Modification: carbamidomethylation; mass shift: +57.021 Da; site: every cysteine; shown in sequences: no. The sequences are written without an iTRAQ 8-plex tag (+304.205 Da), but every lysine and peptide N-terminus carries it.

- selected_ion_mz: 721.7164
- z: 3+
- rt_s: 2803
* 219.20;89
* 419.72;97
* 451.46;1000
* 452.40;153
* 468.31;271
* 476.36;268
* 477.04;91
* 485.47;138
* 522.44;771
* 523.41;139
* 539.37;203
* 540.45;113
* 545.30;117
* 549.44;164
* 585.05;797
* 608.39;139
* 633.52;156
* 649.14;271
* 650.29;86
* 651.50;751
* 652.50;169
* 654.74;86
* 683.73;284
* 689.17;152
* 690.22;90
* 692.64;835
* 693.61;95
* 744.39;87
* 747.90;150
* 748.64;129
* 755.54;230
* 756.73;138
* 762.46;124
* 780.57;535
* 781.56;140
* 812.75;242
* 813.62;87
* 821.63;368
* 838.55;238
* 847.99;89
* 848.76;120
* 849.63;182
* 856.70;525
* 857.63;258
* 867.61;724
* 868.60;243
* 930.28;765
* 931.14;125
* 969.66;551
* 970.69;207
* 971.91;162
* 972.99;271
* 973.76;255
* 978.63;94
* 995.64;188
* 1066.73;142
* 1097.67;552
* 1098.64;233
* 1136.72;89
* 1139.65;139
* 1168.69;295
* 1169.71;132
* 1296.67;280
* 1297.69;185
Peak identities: 451.46 y1 | 522.44 y2 | 651.50 y3 | 780.57 y4 | 867.61 y5 | 995.64 y6 | 1066.73 y7 | 654.74 y9++ | 848.76 y13++ | 468.31 b1 | 539.37 b2 | 755.54 b4 | 969.66 b6 | 1097.67 b7 | 549.44 b7++ | 1168.69 b8 | 585.05 b8++ | 1296.67 b9 | 649.14 b9++ | 692.64 b10++ | 821.63 b12++ | 633.52 y3-H2O | 978.63 y6-NH3 | 608.39 b3-H2O | 838.55 b5-H2O | 856.70 b5 or b13++ | 452.40 y1 13C | 523.41 y2 13C | 652.50 y3 13C | 756.73 b4 13C | 781.56 y4 13C | 868.60 y5 13C | 970.69 b6 13C | 1098.64 b7 13C | 1169.71 b8 13C | 1297.69 b9 13C
Likeliest peptide: YASETLQAQSEEAK
Conf.: 0.99
Modifications: only the fixed ones; Molecular formula: C79[13C]14H151N23[15N]2O33; Intensity explained: 72%; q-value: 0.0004; Source protein: Pre-mRNA-splicing factor ISY1 homolog (Isy1, Q6AYB3); Location: 266-279; Residues the ladder does not order: S3-E4

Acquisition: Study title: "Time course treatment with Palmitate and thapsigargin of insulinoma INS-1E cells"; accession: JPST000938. Sample source (organism): Rattus rattus. Sample details: material: INS-1E insulinoma cells; strain: INS-1E. Enzyme: trypsin. Instrument used: LTQ Orbitrap Velos. Fragmentation used: CID. Fragment masses are of low resolution, good to about 0.5 m/z.